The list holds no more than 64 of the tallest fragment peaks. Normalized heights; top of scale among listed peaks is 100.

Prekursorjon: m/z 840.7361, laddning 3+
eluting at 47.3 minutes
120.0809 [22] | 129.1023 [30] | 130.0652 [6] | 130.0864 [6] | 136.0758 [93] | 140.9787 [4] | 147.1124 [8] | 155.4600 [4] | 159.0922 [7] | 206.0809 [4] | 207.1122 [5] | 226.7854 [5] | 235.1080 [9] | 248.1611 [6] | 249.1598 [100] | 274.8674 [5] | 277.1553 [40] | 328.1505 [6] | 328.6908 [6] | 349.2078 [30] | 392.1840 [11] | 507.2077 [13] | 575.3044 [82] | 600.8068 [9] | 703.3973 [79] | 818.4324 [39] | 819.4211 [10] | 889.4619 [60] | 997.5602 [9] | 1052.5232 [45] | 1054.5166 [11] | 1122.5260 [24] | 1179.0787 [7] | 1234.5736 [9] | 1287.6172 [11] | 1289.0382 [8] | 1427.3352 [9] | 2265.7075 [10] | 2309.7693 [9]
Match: YLDDEKNWGLSFYADKPETTK
Est. probability: 99%
Modifications: none; Molecular formula: C115H166N26O38; Monoisotopic mass: 2519.1856 Da; Error: +0.3 ppm; Share of listed intensity explained: 86%; Bond coverage: 13 of 20; Source protein: Alpha-1-acid glycoprotein 2 (ORM2, P19652); Protein positions: 133-153
Matched peaks:
imm(F)	120.0809
y1-H2O+	129.1023
y1-NH3+	130.0864
imm(Y)	136.0758
y1+	147.1124
imm(W)	159.0922
SF-CO internal	207.1122
SF internal	235.1080
y2+	248.1611
a2+	249.1598
b2+	277.1553
PET internal	328.1505
y3+	349.2078
b3+	392.1840
b4+	507.2077
y5+	575.3044
y6+	703.3973
y7+	818.4324
y8+	889.4619
y9+	1052.5232
y19++	1122.5260
y20++	1179.0787
b10+	1234.5736

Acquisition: The sample was prepared from Homo sapiens. Fragmentation mode: HCD.